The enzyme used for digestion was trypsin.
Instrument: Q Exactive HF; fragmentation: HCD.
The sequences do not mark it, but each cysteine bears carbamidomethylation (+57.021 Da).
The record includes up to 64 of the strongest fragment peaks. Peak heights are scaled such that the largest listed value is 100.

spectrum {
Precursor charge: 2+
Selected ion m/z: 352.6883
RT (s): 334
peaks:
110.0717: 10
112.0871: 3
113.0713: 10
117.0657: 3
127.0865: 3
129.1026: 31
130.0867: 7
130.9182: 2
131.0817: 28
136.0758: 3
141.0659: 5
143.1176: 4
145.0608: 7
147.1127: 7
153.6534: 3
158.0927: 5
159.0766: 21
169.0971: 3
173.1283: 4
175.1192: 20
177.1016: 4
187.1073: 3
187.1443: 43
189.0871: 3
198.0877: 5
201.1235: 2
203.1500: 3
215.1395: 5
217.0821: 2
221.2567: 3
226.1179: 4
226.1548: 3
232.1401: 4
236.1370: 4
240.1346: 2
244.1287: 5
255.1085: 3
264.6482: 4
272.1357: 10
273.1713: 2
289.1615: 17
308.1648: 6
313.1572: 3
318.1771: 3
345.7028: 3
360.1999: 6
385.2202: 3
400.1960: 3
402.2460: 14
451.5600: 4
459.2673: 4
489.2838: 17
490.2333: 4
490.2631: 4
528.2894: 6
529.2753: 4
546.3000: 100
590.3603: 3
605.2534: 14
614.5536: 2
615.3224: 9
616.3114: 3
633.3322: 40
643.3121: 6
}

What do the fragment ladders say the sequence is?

Precursor m/z 352.6883 at 2+ works out to 703.362 Da neutral mass.

y ladder, starting at 19.018 for water plus a proton, read from the C-terminus:
y1 175.1192: +156.1014 = R
y2 289.1615: +114.0423 = N
y3 402.2460: +113.0845 = L/I
y4 489.2838: +87.0378 = S
y5 546.3000: +57.0162 = G
y6 633.3322: +87.0322 = S
From: last y ion; to: whole peptide (MH+); difference: 71.04 = A

The matching peptide is ASGSINR; 703.361 Da is its calculated mass. The steps do not tell L from I, so the letters chosen there are not shown by the ladders.

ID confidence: 99%
Fragment ions: {"175.1192": "y1", "289.1615": "y2", "402.2460": "y3", "489.2838": "y4", "546.3000": "y5", "633.3322": "y6", "159.0766": "b2", "158.0927": "y1-NH3", "272.1357": "y2-NH3", "385.2202": "y3-NH3", "236.1370": "y4-H2O^2", "528.2894": "y5-H2O", "529.2753": "y5-NH3", "264.6482": "y5-H2O^2", "615.3224": "y6-H2O", "616.3114": "y6-NH3", "308.1648": "y6-H2O^2", "141.0659": "b2-H2O", "198.0877": "b3-H2O", "131.0817": "a2", "117.0657": "internal SG-CO", "145.0608": "internal SG", "173.1283": "internal SI-CO", "201.1235": "internal SI", "112.0871": "immonium R-NH3"}